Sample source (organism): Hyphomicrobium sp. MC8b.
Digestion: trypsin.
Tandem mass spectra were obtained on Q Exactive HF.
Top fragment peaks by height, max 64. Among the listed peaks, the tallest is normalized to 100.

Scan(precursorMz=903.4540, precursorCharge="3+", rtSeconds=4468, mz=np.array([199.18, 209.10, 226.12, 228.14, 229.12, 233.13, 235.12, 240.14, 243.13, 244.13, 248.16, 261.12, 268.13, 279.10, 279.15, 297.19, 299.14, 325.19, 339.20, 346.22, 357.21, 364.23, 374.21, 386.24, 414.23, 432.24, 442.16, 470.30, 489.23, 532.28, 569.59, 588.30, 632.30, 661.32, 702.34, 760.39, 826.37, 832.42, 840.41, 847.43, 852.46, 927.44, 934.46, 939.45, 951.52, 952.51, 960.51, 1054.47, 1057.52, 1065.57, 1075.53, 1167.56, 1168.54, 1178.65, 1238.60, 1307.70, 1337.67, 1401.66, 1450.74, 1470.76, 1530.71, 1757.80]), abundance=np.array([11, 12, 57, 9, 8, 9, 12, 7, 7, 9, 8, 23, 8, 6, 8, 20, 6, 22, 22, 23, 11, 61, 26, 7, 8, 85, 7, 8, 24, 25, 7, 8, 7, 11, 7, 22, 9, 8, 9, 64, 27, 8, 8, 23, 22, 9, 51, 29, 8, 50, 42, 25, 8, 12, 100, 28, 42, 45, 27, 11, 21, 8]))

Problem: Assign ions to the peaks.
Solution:
199.18: a2
228.14: internal NL
229.12: internal LD
233.13: internal PY-28
235.12: internal HP
243.13: internal LE
244.13: y2-18
261.12: internal PY
279.10: internal YD
346.22: b3-18
364.23: b3
442.16: internal YYD
489.23: internal PYLD
532.28: y4
588.30: internal PYLDV
661.32: y5
760.39: y6
847.43: y7
852.46: b7
951.52: b8
960.51: y8
1057.52: y9-18
1065.57: b9
1075.53: y9
1178.65: b10
1238.60: y10
1307.70: b11
1401.66: y11
1470.76: b12
1530.71: y12
1757.80: y14

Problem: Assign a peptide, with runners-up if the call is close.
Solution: LIHPYLDVNLEYYDLSVENRDK [very high, 99%]

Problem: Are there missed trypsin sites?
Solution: 1, on the C-terminal side of R20.

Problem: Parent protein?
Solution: Isocitrate dehydrogenase [NADP] (SAMN04488557_1173, A0A1I7N371, Hyphomicrobium facile), residues 30 to 51.

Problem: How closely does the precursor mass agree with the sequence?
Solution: The theoretical value, m/z 903.4571, yields a relative error of -3.4 ppm.